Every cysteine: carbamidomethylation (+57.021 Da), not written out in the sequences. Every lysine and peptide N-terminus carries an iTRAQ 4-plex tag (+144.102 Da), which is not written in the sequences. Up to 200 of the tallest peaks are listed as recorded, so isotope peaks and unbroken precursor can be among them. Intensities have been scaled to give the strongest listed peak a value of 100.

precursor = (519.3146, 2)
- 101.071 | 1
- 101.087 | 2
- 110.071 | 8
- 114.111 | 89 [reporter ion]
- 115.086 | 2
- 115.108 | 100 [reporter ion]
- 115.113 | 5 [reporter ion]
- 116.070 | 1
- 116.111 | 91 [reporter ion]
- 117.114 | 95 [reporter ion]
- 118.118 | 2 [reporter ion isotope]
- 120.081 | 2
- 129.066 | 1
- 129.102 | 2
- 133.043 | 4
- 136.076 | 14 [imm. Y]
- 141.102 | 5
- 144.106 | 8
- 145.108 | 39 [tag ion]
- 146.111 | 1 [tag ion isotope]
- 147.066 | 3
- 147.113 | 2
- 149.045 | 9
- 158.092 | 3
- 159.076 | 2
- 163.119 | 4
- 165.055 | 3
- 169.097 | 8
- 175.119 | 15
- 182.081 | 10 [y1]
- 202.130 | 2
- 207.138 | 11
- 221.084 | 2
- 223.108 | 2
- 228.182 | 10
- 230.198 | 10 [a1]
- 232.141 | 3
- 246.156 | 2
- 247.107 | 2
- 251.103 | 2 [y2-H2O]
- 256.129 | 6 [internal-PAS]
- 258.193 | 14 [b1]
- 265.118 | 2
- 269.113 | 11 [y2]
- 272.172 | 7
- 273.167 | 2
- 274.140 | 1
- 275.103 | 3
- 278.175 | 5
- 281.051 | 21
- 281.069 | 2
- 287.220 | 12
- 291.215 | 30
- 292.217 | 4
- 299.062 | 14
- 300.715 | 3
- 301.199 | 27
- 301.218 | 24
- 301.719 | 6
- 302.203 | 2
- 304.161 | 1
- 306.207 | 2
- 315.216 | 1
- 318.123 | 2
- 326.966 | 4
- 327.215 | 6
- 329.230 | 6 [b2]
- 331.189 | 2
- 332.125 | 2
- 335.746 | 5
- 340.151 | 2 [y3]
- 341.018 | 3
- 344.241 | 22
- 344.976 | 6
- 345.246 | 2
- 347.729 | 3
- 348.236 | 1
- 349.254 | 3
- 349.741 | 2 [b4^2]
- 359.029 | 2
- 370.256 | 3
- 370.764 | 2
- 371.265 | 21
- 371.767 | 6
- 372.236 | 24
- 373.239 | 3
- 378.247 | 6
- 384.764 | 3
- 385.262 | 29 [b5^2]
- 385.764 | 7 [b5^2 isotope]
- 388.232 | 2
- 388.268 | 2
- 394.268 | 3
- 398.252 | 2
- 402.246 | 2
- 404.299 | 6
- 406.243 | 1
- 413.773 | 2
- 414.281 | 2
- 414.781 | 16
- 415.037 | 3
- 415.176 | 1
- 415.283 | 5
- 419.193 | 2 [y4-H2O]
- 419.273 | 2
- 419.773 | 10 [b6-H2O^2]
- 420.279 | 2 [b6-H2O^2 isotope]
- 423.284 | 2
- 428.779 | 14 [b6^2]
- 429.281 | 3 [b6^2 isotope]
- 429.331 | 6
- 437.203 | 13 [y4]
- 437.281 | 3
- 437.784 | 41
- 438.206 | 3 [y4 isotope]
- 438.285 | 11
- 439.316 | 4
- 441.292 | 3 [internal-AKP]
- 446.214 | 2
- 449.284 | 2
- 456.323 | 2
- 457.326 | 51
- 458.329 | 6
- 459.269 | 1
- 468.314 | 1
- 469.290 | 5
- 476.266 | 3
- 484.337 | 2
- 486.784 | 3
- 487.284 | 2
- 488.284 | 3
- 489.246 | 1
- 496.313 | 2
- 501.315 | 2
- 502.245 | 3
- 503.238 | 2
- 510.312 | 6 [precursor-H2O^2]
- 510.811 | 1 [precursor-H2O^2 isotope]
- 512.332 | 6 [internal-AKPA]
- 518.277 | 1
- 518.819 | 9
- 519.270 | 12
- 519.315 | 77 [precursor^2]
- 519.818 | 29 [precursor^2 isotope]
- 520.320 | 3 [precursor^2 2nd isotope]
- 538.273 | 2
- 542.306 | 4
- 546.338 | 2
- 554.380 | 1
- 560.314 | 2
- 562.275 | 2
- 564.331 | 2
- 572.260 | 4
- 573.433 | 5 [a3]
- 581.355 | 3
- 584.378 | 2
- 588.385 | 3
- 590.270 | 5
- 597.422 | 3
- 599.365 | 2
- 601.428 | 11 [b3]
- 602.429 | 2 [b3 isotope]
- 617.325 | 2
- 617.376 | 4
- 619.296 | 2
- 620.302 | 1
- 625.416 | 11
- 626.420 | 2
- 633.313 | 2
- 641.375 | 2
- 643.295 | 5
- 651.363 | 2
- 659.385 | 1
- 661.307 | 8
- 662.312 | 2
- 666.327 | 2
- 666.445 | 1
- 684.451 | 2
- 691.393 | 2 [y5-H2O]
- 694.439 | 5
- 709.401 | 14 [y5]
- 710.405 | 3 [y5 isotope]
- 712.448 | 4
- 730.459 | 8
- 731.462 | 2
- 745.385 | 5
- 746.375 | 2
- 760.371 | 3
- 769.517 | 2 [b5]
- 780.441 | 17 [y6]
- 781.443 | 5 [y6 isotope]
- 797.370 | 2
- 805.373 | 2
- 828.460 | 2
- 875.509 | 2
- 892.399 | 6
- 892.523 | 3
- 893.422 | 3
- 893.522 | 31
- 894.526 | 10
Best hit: LAKPASY
Conf.: 0.98
PTMs: only the fixed ones
Theoretical neutral mass: 1036.6161 Da
Intensity explained: 48%
Organism: Mus musculus
Neutral mass: 1036.615 Da
Peptide ends: one end was not made by the enzyme
Order not fixed by the main ion series: none

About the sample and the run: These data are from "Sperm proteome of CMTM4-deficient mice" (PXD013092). The sample is from Mus musculus. Sample details: material: sperm; itraq mix: Cmtm4 knockout and wild type. The sample was digested using trypsin. Acquisition instrument: Q Exactive.